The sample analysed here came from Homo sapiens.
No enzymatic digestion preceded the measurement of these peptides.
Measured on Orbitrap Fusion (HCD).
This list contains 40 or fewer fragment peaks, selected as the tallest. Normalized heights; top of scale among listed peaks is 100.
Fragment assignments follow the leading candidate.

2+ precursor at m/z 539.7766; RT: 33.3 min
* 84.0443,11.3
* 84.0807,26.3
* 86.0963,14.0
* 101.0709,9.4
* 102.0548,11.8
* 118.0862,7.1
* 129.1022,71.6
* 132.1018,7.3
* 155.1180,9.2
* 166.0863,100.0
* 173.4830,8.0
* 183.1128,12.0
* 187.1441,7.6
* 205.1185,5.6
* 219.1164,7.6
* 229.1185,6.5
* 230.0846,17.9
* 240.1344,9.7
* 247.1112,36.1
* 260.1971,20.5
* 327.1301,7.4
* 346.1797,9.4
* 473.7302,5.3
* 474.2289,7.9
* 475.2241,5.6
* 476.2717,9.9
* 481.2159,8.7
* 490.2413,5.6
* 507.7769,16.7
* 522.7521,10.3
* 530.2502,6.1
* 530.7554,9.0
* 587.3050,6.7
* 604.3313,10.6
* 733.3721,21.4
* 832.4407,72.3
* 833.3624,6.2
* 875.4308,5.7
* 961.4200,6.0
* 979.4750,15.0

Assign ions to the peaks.
84.0443 Imm-E-H2O; 84.0807 Imm-K-NH3; 86.0963 Imm-L/I; 101.0709 Imm-Q; 102.0548 Imm-E; 132.1018 y1; 183.1128 b2-CH4SO; 219.1164 a2; 247.1112 b2; 260.1971 y2; 346.1797 b3; 474.2289 b8++; 475.2241 b4; 476.2717 y4; 490.2413 y8++; 507.7769 prec-CH4SO++; 587.3050 y5-NH3; 604.3313 y5; 733.3721 y6; 832.4407 y7; 979.4750 y8

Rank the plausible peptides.
* VM[Oxidation]VEQSEKL	0.99

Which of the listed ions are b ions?
b2, b3, b4 and b8.

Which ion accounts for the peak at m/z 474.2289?
m/z 474.2289 is assigned as b8++, that is, the first 8 residues (VMVEQSEK), charge 2+.

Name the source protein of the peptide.
F-box DNA helicase 1 (FBH1, Q8NFZ0), residues 588 to 596.

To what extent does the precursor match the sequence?
That is an error of +1.0 ppm, since the calculated m/z is 539.7761.